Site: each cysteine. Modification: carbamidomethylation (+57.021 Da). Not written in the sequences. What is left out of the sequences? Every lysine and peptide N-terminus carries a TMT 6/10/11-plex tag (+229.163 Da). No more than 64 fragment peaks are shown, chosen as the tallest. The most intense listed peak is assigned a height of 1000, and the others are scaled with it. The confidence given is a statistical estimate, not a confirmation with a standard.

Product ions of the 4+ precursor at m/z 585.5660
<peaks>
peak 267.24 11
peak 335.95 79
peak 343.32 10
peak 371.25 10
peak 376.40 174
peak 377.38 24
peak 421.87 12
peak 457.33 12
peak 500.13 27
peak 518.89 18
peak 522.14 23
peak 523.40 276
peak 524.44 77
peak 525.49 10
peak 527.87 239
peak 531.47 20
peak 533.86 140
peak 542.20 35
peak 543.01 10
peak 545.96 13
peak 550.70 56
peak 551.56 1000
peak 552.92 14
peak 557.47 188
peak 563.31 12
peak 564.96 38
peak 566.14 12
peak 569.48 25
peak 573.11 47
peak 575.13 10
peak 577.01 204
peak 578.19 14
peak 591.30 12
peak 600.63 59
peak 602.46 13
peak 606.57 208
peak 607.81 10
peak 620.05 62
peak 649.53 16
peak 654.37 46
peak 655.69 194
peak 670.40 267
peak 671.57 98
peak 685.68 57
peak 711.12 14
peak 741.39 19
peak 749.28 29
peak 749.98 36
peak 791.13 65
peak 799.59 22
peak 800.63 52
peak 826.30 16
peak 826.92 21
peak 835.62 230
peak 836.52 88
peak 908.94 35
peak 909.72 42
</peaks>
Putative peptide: TGNGQHIGMIMQTAFFK
Posterior probability: 99%
Not ruled out: none in contention
Monoisotopic mass: 2338.2332 Da | Precursor error: +0.7 ppm | Matched intensity: 50% | Cleavages seen: 5 of 16 | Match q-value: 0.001 | Neutral mass: 2338.235 Da | Stretches of unproven order: T1-I10, Q12-A14
Peak identities:
| m/z | ion |
|---|---|
| 376.40 | y1+ |
| 523.40 | y2+ |
| 335.95 | y3++ |
| 551.56 | y7++ |
| 620.05 | b10++ |
| 685.68 | b11++ |
| 835.62 | b14++ |
| 908.94 | b15++ |
| 670.40 | y3+ or b5-NH3+ |
| 377.38 | y1+ isotope |
| 524.44 | y2+ isotope |

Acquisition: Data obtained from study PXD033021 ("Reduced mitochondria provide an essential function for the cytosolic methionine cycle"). Organism(s): Paratrimastix pyriformis. Recorded for this sample: material: cells; tmt channels: differential centrifugation subcellular fractions (LOPIT). For digestion, trypsin was used. Instrument: Orbitrap Fusion, CID. Low-resolution MS/MS; allow 0.5 m/z on fragment masses.